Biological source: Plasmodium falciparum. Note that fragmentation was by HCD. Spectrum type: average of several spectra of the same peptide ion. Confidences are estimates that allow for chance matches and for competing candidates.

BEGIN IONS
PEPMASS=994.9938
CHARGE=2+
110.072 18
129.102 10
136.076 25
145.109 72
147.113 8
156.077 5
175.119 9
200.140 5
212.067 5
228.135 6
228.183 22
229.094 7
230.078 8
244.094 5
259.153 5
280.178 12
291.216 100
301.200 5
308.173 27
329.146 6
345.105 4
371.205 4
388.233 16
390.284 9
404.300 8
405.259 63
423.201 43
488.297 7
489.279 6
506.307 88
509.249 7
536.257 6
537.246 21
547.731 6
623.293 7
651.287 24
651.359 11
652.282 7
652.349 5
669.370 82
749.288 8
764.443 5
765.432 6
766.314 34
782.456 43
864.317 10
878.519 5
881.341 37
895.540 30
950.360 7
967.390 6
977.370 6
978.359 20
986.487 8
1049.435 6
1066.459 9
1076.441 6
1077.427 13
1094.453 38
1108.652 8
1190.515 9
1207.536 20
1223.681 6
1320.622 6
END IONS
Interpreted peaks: 291.216 y1 +K[iTRAQ4plex]; 405.259 y2 +N; 506.307 y3 +T; 669.370 y4 +Y; 782.456 y5 +L; 895.540 y6 +L; 1108.652 y8 +NV; 1223.681 y9 +D; 308.173 b1 +[iTRAQ4plex]-Y; 423.201 b2 +D; 537.246 b3 +N; 651.287 b4 +N; 766.314 b5 +D; 881.341 b6 +D; 1094.453 b8 +NV; 1207.536 b9 +L; 1320.622 b10 +L; 388.233 y2-NH3; 488.297 y3-H2O; 489.279 y3-NH3; 651.359 y4-H2O; 652.349 y4-NH3; 764.443 y5-H2O; 765.432 y5-NH3; 878.519 y6-NH3; 749.288 b5-NH3; 864.317 b6-NH3; 977.370 b7-H2O; 978.359 b7-NH3; 1076.441 b8-H2O; 1077.427 b8-NH3; 1190.515 b9-NH3; 280.178 a1; 509.249 a3; 623.293 a4; 1066.459 a8; 986.487 parent-NH3++; 229.094 int NN; 230.078 int DN; 329.146 int DNV; 345.105 int NDD; 136.076 Imm-Y; 145.109 cleaved tag; 652.282 b4 isotope
Candidate peptides:
#1 [iTRAQ4plex]-YDNNDDNVLLYTNK[iTRAQ4plex]	0.99
Mods: an iTRAQ 4-plex tag on the N-terminus and an iTRAQ 4-plex tag on K14; Formula: C81[13C]6H133N21[15N]2O30; Theoretical neutral mass: 1987.9731 Da; Share of listed intensity explained: 86%; Bonds covered: 12 of 13